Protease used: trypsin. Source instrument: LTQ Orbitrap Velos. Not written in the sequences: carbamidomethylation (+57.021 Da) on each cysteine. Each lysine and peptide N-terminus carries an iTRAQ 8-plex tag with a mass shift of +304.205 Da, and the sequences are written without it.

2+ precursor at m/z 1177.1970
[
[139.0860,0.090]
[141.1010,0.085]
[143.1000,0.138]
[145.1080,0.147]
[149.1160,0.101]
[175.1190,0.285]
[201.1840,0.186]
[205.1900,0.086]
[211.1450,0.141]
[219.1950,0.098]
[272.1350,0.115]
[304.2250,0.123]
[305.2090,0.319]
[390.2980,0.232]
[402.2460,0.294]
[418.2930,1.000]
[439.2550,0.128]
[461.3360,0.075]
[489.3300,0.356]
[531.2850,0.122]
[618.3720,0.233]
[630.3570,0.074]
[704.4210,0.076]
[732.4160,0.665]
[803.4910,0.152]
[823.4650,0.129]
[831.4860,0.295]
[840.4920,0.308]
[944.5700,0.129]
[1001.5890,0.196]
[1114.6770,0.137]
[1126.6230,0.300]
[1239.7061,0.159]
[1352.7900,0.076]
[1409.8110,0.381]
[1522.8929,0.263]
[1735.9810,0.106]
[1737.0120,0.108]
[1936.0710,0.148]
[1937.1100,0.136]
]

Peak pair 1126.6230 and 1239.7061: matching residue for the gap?
A residue mass of 113.0841, that of leucine or isoleucine (L/I), matches the observed gap of 113.0831.

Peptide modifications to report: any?
Yes. Reportable: deamidation on Q16.

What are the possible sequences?
#1 IAENVLGLIGQTPLVQ(+0.98)LNR, probability 98%

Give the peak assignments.
ion	m/z
y1	175.1190
int PL	211.1450
y2-NH3	272.1350
a1	390.2980
y3	402.2460
b1	418.2930
int PLVQ(+0.98)	439.2550
a2	461.3360
b2	489.3300
y4	531.2850
b3	618.3720
y5	630.3570
a4	704.4210
b4	732.4160
a5	803.4910
y7-NH3	823.4650
b5	831.4860
y7	840.4920
b6	944.5700
b7	1001.5890
b8	1114.6770
y10	1126.6230
y11	1239.7061
y12	1352.7900
y13	1409.8110
y14	1522.8929
y16	1735.9810
y18	1936.0710

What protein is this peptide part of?
Tryptophan synthase beta chain-like PALP domain-containing protein (PTTT1_LOCUS30265, A0A8J9T8I4), residues 15 to 33.

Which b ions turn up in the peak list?
b1, b2, b3, b4, b5, b6, b7 and b8.

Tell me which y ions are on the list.
y1, y3, y4, y5, y7, y10, y11, y12, y13, y14, y16 and y18.

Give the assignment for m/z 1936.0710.
m/z 1936.0710: y18, the last 18 residues (AENVLGLIGQTPLVQLNR), charge 1+.